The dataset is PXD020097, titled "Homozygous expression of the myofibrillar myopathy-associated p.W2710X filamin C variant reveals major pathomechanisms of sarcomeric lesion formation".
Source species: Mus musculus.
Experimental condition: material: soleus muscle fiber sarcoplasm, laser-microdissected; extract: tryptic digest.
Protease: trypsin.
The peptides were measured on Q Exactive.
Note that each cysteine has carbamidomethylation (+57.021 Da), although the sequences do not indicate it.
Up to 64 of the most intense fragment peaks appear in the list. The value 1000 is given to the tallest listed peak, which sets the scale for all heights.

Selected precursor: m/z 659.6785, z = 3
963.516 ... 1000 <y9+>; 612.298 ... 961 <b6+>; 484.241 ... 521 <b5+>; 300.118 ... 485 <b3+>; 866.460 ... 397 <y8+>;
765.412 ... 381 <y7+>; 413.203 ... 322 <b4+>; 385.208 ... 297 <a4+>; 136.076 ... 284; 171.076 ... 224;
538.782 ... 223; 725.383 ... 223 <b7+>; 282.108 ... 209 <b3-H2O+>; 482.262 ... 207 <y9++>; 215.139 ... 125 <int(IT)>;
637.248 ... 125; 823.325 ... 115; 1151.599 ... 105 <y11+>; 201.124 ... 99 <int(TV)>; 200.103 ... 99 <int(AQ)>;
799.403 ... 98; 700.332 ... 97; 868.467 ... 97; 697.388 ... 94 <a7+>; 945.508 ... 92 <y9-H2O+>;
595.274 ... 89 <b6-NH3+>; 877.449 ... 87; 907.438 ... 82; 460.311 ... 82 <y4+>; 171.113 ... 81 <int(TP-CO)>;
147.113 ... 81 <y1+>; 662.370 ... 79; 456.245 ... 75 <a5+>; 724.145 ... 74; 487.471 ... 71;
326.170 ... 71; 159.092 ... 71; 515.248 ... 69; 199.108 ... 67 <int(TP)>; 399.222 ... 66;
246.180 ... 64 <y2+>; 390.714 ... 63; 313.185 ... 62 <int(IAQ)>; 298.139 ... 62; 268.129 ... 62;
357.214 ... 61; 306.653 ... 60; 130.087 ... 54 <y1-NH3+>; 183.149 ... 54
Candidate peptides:
1) PSDIAQITSTPTSSMLTVK [confident, 99%]
Monoisotopic mass: 1976.0136 Da; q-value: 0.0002; Protein's organism: Mus musculus; Precursor neutral mass: 1976.014 Da; Residues whose order the peaks leave open: P1-D3, S9-T10, S13-M15, L16-T17